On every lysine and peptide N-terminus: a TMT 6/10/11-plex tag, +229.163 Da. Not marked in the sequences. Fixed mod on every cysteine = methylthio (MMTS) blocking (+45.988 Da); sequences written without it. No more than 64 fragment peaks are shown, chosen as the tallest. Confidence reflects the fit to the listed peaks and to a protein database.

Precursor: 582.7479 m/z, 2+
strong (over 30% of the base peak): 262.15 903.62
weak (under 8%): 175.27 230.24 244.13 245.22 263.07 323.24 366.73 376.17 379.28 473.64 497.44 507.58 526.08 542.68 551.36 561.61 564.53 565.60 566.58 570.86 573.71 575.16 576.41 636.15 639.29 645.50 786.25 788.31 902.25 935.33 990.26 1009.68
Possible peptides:
* CFLCDSR - 90%
* CFICDSR - 5%
Modifications: only the fixed ones
Precursor mass error: +1.2 ppm
Annotated peaks (first sequence): 245.22 [y2-17] | 262.15 [y2] | 573.71 [parent-18^2] | 788.31 [b4] | 903.62 [b5]

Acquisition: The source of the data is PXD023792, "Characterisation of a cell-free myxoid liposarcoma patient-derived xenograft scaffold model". Sample from Homo sapiens. Sample conditions: material: decellularised tumour scaffold; clinical group: myxoid liposarcoma. Digestion was done with trypsin. Mass spectrometer: Orbitrap Fusion. Fragmentation method: CID. MS2 resolution: low (0.5 m/z tolerance).